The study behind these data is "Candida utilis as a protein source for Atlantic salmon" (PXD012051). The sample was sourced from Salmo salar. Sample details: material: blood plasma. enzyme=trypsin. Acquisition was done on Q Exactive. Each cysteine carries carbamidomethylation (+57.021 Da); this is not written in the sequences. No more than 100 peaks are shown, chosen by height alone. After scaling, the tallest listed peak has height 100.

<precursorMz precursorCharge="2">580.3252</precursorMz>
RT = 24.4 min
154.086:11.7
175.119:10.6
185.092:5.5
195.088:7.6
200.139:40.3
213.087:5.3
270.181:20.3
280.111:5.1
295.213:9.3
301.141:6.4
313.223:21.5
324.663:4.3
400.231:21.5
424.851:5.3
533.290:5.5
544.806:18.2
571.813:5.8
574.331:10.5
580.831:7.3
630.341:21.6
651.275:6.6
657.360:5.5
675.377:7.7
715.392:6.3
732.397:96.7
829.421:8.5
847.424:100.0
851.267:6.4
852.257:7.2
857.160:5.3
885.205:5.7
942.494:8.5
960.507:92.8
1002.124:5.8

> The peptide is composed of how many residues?
Residues: 11.

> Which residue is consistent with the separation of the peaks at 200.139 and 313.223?
The interval measures 113.084 and matches leucine or isoleucine (L/I), residue mass 113.084.

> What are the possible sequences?
1) AKIDGTATLNR (near certain)

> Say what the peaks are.
175.12 (y1), 200.14 (b2), 295.21 (b3-H2O), 313.22 (b3), 544.81 (y10 2+), 571.81 (precursor-NH3 2+), 574.33 (y5), 657.36 (b7), 675.38 (y6), 732.40 (y7), 829.42 (y8-H2O), 847.42 (y8), 942.49 (y9-H2O), 960.51 (y9)

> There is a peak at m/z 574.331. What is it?
The signal at m/z 574.331 corresponds to y5, namely the last 5 residues (ATLNR), charge 1+.